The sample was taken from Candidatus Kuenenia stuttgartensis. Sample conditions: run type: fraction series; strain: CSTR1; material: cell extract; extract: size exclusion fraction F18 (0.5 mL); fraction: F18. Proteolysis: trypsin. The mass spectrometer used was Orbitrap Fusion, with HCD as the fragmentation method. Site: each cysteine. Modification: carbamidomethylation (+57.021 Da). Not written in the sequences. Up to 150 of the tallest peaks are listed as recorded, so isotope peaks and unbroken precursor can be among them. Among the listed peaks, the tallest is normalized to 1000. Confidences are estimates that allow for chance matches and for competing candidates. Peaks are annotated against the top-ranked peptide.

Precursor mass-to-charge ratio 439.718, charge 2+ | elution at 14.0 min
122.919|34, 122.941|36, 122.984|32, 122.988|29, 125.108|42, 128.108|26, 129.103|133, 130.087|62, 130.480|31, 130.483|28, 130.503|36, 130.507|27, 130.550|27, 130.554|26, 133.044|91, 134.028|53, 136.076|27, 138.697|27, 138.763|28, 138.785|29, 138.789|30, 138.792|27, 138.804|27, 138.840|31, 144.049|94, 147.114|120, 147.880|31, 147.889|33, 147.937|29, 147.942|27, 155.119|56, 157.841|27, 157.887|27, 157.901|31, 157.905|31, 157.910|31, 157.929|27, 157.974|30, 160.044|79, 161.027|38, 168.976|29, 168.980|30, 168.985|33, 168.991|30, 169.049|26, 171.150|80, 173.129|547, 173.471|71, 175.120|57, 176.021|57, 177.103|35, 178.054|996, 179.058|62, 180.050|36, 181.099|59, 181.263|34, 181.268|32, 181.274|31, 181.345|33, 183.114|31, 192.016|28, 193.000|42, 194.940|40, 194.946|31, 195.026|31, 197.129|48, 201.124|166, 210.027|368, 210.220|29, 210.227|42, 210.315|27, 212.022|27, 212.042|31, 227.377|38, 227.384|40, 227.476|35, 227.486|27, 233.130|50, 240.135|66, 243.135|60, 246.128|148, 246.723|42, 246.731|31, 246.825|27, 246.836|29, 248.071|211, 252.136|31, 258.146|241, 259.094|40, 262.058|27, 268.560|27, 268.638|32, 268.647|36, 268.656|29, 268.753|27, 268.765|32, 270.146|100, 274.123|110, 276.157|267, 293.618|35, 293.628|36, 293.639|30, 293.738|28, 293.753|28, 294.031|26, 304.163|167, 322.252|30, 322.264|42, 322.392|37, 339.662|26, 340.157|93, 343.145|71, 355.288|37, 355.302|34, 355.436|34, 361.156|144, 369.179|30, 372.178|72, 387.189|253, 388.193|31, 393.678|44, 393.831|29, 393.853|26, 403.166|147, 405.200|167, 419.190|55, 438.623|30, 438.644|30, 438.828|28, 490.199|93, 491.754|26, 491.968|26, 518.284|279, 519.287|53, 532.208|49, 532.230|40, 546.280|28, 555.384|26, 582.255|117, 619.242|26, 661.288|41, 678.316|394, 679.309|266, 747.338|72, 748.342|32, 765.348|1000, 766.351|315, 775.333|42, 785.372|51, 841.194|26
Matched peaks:
147.11,y1
276.16,y2
405.20,y3
518.28,y4
678.32,y5
339.66,y5++
765.35,y6
201.12,b2
361.16,b3
129.10,y1-H2O
130.09,y1-NH3
258.15,y2-H2O
387.19,y3-H2O
661.29,y5-NH3
747.34,y6-H2O
183.11,b2-H2O
343.15,b3-H2O
173.13,a2
372.18,internal-LEE
403.17,internal-CLE
490.20,internal-SCLE
532.21,internal-CLEE
133.04,immonium C(cam)
388.19,y3-H2O iso1
519.29,y4 iso1
748.34,y6-H2O iso1
766.35,y6 iso1
Proposed peptide: LSCLEEK
Confidence in the match: 99%
Mods: only the fixed ones
Chemical formula: C36H63N9O14S
Calculated monoisotopic mass: 877.4215 Da
Share of listed intensity explained: 43%
Bond coverage: 6 of 6
Source protein: Similar to catabolite gene activator (CAMP receptor protein, cAMP-regulatory protein) (crp, Q1PVG3)
Location: 55-61
Protein's organism: Kuenenia stuttgartiensis
Neutral mass: 877.421 Da